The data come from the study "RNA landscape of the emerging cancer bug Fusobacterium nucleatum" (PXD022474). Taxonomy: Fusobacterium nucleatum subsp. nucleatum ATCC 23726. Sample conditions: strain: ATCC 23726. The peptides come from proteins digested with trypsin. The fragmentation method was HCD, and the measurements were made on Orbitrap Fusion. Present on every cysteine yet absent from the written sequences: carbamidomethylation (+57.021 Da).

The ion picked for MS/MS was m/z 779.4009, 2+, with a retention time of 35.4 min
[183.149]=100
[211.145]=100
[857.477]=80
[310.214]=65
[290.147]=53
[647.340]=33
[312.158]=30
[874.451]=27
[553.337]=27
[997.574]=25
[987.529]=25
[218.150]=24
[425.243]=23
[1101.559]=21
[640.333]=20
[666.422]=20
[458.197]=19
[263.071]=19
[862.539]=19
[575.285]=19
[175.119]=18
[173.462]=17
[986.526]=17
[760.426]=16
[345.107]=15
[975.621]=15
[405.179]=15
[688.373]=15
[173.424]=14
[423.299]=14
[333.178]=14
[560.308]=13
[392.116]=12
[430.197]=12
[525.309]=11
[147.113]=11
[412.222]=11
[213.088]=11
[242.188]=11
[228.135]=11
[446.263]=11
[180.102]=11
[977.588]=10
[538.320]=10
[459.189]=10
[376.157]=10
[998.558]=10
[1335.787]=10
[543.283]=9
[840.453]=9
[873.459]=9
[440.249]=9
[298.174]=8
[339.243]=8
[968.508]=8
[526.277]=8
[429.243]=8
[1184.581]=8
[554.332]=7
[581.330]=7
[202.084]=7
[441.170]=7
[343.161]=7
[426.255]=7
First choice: INDDIIWIGIN[Deamidated]DR 0.99
Modifications: deamidation on N11 | Monoisotopic mass: 1556.7835 Da | Intensity explained: 18% | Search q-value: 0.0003 | Protein's organism: Fusobacterium nucleatum | Order not fixed by the main ion series: I1-N2, G9-I10
Peak labels:
ion	m/z
y1	175.119
b2	228.135
y2	290.147
b3	343.161
y3	405.179
a4	430.197
b4-NH3	441.170
b4	458.197
y5	575.285
y6	688.373
y7	874.451
y8	987.529